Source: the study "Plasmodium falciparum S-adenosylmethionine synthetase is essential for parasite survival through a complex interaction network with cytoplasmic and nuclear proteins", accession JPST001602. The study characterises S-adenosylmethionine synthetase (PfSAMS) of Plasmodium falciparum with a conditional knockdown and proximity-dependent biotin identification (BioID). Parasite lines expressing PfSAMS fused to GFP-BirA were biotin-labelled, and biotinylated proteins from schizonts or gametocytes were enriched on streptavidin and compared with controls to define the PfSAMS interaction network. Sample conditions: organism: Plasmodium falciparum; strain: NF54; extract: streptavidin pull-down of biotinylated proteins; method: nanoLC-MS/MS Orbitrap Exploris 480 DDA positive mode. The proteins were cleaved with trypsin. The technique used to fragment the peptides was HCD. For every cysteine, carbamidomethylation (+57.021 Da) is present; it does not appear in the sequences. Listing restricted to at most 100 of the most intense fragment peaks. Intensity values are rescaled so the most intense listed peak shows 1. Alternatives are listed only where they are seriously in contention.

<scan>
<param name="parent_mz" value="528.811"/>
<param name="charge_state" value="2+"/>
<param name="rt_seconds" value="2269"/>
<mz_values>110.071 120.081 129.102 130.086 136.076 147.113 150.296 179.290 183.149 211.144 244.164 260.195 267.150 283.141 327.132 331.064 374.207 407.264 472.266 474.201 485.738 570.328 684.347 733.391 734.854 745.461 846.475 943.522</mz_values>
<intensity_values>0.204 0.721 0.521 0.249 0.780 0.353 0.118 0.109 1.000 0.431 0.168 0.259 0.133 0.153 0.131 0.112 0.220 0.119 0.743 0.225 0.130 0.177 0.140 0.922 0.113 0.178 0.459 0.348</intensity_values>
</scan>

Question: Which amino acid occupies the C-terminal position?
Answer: It is lysine (K).

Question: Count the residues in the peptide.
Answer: A total of 8 residues.

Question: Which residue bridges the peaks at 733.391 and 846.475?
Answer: The spacing comes out at 113.084. That corresponds to leucine or isoleucine (L/I), residue mass 113.084.

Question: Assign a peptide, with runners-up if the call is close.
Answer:
1. IPIYYFLK - 0.99

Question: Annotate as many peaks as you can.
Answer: 120.081 (immonium F), 129.102 (y1-H2O), 130.086 (y1-NH3), 136.076 (immonium Y), 147.113 (y1), 183.149 (a2), 211.144 (b2), 260.195 (y2), 327.132 (YY internal), 374.207 (PIY internal), 407.264 (y3), 472.266 (y7^2+), 474.201 (YYF internal), 570.328 (y4), 733.391 (y5), 846.475 (y6), 943.522 (y7)